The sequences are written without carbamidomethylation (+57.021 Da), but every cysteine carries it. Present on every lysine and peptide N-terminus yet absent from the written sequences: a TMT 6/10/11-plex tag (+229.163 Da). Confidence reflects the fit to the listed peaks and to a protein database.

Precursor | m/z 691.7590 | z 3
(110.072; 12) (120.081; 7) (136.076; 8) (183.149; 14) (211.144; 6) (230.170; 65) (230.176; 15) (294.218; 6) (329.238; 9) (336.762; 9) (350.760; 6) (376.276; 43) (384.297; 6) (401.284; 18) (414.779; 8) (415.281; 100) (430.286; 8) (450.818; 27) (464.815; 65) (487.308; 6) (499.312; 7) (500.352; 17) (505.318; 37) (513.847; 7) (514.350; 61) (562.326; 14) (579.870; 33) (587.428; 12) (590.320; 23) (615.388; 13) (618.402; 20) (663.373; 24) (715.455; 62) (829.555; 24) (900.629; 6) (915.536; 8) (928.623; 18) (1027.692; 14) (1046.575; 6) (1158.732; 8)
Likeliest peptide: KIEVVMAEPLEK (prob. 0.99)
Molecular formula: C86[13C]12H168N17[15N]3O25S
Precursor error: +1.3 ppm
Cleavages seen: 11 of 11
Order not fixed by the main ion series: none
Marked peaks:
(110.072; 12) [unknown] (120.081; 7) [unknown] (136.076; 8) [unknown] (183.149; 14) [internal PL-28] (211.144; 6) [internal PL] (230.170; 65) [tag ion] (230.176; 15) [unknown] (294.218; 6) [b1(2+)] (329.238; 9) [unknown] (336.762; 9) [unknown] (350.760; 6) [b2(2+)] (376.276; 43) [y1] (384.297; 6) [unknown] (401.284; 18) [unknown] (414.779; 8) [unknown] (415.281; 100) [b3(2+)] (430.286; 8) [unknown] (450.818; 27) [unknown] (464.815; 65) [b4(2+)] (487.308; 6) [y2-18] (499.312; 7) [unknown] (500.352; 17) [unknown] (505.318; 37) [y2] (513.847; 7) [unknown] (514.350; 61) [b5(2+)] (562.326; 14) [unknown] (579.870; 33) [b6(2+)] (587.428; 12) [b1] (590.320; 23) [unknown] (615.388; 13) [b7(2+)] (618.402; 20) [y3] (663.373; 24) [unknown] (715.455; 62) [y4] (829.555; 24) [b3] (900.629; 6) [a4] (915.536; 8) [y6] (928.623; 18) [b4] (1027.692; 14) [b5] (1046.575; 6) [y7] (1158.732; 8) [b6]

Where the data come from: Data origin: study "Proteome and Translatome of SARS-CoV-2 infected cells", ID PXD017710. This sample is of Homo sapiens origin. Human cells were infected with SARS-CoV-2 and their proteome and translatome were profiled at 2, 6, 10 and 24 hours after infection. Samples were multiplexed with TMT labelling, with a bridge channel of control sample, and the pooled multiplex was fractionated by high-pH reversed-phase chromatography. Sample details: run type: fraction series; material: cells; fraction: 5. The peptides come from proteins digested with trypsin. Note that the data were acquired on Q Exactive HF with HCD fragmentation.